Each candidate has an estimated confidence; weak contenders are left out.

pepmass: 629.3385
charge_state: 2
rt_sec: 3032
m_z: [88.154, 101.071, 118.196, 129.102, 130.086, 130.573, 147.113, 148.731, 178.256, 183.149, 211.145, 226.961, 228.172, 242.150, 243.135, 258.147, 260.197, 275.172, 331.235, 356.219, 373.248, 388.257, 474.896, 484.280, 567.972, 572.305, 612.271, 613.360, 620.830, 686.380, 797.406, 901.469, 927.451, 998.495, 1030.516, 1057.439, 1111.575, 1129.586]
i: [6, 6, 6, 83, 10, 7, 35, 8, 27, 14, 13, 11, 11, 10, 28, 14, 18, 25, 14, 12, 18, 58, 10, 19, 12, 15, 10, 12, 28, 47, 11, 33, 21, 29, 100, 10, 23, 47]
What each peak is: 101.071 Imm-Q, 129.102 y1-H2O, 130.086 y1-NH3, 147.113 y1, 211.145 b2-NH3, 228.172 b2, 260.197 y2, 331.235 y3, 572.305 b5, 620.830 precursor-NH3++, 686.380 y6, 797.406 y7-NH3, 901.469 y8, 927.451 b8, 998.495 b9, 1030.516 y9, 1111.575 b10, 1129.586 y10
Possible peptides:
- KVESQPEEALK [99%]
Mods: none; Monoisotopic mass: 1256.6612 Da; Mass error: +1.0 ppm; Intensity explained: 63%

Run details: The proteins had been digested by trypsin. The spectra were recorded with HCD fragmentation.